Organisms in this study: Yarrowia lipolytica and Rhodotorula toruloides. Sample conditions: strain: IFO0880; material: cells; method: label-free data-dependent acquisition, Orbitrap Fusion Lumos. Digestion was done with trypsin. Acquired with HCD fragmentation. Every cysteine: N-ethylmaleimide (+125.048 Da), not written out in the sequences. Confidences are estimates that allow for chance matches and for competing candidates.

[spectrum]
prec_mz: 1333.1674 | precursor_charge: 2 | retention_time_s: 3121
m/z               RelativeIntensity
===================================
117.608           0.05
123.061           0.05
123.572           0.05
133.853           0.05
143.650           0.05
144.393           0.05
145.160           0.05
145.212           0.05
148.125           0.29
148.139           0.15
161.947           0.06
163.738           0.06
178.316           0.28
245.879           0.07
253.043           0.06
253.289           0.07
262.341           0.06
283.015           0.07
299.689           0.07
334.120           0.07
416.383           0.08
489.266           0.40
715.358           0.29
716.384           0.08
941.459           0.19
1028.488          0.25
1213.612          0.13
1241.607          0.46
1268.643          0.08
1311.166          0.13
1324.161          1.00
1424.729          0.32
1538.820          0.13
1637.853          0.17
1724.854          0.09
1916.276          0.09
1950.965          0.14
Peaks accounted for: 489.266 is y5, 715.358 is y7 +PE, 941.459 is y9 +PE, 1028.488 is y10 +S, 1424.729 is y14, 1268.643 is y26²⁺, 1241.607 is b13, 1637.853 is b17, 1724.854 is b18 +S, 1950.965 is b20 +PE, 1213.612 is a13, 1324.161 is parent-H2O²⁺
Assignment: ERGPTSSGSATPIPTVVSPEPEPSTGK
ID confidence: 0.60